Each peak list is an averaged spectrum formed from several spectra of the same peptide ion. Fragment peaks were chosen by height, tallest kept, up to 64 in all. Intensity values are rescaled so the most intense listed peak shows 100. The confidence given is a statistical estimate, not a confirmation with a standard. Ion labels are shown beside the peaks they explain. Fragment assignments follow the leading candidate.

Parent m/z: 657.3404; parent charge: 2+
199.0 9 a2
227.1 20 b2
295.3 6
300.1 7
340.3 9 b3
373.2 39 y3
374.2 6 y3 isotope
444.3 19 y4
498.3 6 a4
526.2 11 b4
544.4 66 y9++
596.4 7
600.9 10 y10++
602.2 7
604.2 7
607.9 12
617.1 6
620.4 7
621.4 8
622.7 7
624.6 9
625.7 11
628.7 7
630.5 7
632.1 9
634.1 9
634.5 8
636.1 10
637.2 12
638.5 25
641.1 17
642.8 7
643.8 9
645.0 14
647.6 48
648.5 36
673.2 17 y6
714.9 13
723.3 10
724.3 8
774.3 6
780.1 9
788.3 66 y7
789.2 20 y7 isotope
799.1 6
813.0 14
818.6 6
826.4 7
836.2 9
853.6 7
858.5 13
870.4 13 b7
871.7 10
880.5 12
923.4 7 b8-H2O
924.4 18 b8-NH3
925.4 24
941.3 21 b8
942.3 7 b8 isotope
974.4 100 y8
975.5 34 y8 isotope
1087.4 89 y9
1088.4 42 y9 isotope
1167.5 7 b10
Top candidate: ILLWDNDAPEK
Confidence in the match: 99%
Other candidates: -
Bond coverage: 8 of 10 | Protein: Protein arginine N-methyltransferase skb1 (skb1, P78963) | Protein positions: 235-245

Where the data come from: The sample under study is from Schizosaccharomyces pombe. MS2 fragmentation method: CID. Fragment tolerance: 0.5 m/z.